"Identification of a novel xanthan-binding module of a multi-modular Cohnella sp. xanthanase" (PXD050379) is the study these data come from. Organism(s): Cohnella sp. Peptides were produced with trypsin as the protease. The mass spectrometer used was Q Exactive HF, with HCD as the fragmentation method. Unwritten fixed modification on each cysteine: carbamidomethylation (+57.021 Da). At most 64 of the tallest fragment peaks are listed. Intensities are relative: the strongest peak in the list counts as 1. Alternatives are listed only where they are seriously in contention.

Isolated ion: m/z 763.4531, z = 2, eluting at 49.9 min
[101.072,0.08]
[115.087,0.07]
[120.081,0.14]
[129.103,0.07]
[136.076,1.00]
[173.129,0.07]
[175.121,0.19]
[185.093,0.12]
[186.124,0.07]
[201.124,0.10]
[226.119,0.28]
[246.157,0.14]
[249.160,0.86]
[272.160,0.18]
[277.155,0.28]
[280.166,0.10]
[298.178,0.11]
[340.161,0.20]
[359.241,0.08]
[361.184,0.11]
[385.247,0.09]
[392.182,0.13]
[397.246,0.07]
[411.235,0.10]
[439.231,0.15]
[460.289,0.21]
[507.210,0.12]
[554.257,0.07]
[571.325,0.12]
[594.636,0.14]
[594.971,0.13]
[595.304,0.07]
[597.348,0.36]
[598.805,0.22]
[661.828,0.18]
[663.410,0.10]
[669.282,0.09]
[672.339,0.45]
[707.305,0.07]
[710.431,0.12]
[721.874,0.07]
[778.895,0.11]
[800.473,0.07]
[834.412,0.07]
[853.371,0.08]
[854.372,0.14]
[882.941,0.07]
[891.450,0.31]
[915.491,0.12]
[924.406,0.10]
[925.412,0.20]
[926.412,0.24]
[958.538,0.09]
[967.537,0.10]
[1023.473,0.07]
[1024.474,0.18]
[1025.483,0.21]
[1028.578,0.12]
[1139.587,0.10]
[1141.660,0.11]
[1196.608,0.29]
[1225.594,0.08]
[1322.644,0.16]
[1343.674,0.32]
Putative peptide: TVAILLDTKGPEIR [90%]
PTMs: none; Chemical formula: C68H120N18O21; Calculated monoisotopic mass: 1524.8875 Da; Error: +2.7 ppm; Intensity explained: 11%; Backbone bonds with an ion: 8 of 13
Fragment matches: 175.12 y1, 571.33 y5, 800.47 y7, 915.49 y8, 1028.58 y9, 1141.66 y10, 201.12 b2, 272.16 b3, 385.25 b4, 173.13 a2